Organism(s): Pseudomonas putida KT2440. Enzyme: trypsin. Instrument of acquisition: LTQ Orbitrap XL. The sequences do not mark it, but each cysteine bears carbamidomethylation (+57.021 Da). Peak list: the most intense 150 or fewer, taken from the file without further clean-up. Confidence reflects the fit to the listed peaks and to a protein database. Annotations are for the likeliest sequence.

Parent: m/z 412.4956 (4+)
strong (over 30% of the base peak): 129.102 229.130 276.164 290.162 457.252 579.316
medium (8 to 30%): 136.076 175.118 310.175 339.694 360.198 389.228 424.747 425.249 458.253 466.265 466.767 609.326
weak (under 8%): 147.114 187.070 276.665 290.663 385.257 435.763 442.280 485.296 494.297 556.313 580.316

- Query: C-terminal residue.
  Arginine (R).

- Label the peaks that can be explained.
  457.252 is y4 | 229.130 is y4 2+ | 579.316 is b4 | 290.162 is b4 2+ | 339.694 is b5 2+ | 466.265 is b8-H2O 2+ | 360.198 is y3 | 389.228 is b6 2+ | 458.253 is y4 13C | 175.118 is y1 | 424.747 is b7 2+ | 466.767 is b8-H2O 2+ 13C | 425.249 is b7 2+ 13C | 580.316 is b4 13C | 435.763 is y8 2+ | 485.296 is y9 2+ | 290.663 is b4 2+ 13C

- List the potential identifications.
  RVWHVVATLKPGQR, probability 99%